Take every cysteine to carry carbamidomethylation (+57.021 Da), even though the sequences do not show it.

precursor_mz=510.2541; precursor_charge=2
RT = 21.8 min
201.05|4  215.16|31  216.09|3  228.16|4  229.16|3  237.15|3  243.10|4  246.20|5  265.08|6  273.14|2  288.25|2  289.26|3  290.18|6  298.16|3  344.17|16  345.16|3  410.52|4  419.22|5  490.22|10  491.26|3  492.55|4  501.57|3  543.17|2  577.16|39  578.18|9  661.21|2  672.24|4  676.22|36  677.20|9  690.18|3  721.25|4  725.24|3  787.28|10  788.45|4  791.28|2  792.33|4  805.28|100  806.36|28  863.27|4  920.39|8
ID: TIEVSAERD (prob. 99%)
PTMs: none
Precursor mass error: +0.5 ppm
Bond coverage: 6 of 8
Source protein: Glyceraldehyde-3-phosphate dehydrogenase 1 (gapA, P09124)
Observed mass: 1018.494 Da
Interpreted peaks:
201.05|4 [unknown]  215.16|31 [b2]  216.09|3 [unknown]  228.16|4 [unknown]  229.16|3 [unknown]  237.15|3 [unknown]  243.10|4 [unknown]  246.20|5 [unknown]  265.08|6 [unknown]  273.14|2 [y2-NH3]  288.25|2 [unknown]  289.26|3 [y5(2+)]  290.18|6 [y2]  298.16|3 [unknown]  344.17|16 [b3]  345.16|3 [unknown]  410.52|4 [unknown]  419.22|5 [y3]  490.22|10 [y4]  491.26|3 [y4 iso1]  492.55|4 [unknown]  501.57|3 [unknown]  543.17|2 [unknown]  577.16|39 [y5]  578.18|9 [y5 iso1]  661.21|2 [unknown]  672.24|4 [unknown]  676.22|36 [y6]  677.20|9 [y6 iso1]  690.18|3 [unknown]  721.25|4 [unknown]  725.24|3 [unknown]  787.28|10 [y7-H2O]  788.45|4 [y7-H2O iso1]  791.28|2 [unknown]  792.33|4 [unknown]  805.28|100 [y7]  806.36|28 [y7 iso1]  863.27|4 [unknown]  920.39|8 [unknown]

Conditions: The sample was prepared from Bacillus subtilis subsp. subtilis NCIB 3610 = ATCC 6051 = DSM 10. Recorded for this sample: strain: NCIB 3610; material: pellicle biofilm cells; time: 32 h. The proteins had been digested by trypsin. Acquired with HCD fragmentation. Expect fragment mass errors of up to 0.5 m/z.